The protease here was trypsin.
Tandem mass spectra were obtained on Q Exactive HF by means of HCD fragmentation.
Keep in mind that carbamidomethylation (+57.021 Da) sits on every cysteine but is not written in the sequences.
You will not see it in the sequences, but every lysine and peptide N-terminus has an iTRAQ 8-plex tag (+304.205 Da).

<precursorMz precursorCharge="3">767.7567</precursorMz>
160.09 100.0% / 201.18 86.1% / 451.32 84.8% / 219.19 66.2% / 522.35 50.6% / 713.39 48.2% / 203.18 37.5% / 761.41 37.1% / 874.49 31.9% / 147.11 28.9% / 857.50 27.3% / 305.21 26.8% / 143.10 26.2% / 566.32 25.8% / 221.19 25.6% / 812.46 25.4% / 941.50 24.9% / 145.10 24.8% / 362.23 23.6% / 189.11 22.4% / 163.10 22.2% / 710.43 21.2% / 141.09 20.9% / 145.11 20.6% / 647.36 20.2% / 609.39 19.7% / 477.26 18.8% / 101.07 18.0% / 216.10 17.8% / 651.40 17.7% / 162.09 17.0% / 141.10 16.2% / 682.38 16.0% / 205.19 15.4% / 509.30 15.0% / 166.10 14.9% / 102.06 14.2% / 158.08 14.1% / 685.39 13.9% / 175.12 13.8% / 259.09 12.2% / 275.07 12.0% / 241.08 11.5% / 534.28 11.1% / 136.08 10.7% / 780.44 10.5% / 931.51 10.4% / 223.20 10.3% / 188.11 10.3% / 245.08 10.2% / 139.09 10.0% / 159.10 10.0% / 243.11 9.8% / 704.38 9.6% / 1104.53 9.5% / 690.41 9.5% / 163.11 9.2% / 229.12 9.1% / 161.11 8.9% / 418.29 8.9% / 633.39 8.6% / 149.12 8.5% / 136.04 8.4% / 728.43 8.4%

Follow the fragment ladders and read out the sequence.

The precursor, m/z 767.7567 with charge state 3+, has neutral mass 2300.248 Da.

y series read C-terminus first; origin at water plus a proton (19.018):
y1 451.32: +432.30 = K(+304.21)
y2 522.35: +71.03 = A
y3 609.39: +87.04 = S
y4 710.43: +101.04 = T
y5 857.50: +147.07 = F
Final y -> MH+: 1443.76 = a gap (residues unknown)

Take a proton (1.007) as the start and read the b series from the N-terminus:
b1 362.23: +361.22 = G with the terminal +304.21
b2 477.26: +115.03 = D
b3 534.28: +57.02 = G
b4 647.36: +113.08 = L/I
b5 704.38: +57.02 = G
b6 761.41: +57.03 = G
b7 874.49: +113.08 = L/I
b8 931.51: +57.02 = G

From b 931.51, y 857.50 and the neutral mass: 513.25 = a gap (residues unknown)

These singly charged ions give only part of the sequence: GDGLGGLG[gap 513.25]FTSAK. Read L as L or I.

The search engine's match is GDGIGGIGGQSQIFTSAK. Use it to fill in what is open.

GQSQI accounts for the 513.25 gap (calc. 513.255).
Peptide mass: 2300.259 Da (calculated).

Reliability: 0.99
Labelled peaks: y1 (451.32), y2 (522.35), b6 (761.41), b7 (874.49), y5 (857.50), cleaved tag (305.21), b1 (362.23), y4 (710.43), b4 (647.36), y3 (609.39), b2 (477.26), Imm-Q (101.07), b3 (534.28), b8 (931.51), int(GGQ) (243.11), b5 (704.38)